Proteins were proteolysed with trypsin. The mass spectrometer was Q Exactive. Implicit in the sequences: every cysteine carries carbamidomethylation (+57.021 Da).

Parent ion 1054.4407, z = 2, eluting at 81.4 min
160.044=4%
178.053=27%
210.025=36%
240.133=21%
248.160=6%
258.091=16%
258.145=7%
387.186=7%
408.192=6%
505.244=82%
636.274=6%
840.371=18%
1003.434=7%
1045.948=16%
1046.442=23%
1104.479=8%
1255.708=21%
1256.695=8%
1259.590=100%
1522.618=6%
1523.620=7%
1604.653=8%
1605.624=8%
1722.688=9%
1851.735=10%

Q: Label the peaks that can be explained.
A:
248.160: y2
408.192: y3
505.244: y4
636.274: y5
840.371: y7
1003.434: y8
1104.479: y9
258.145: b2
387.186: b3
240.133: b2-H2O

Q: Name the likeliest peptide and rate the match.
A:
1) EKEEACEQTYGFMPCTK, 99%

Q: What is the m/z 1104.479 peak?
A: At m/z 1104.479: y9, corresponding to the last 9 residues (TYGFMPCTK), charge 1+.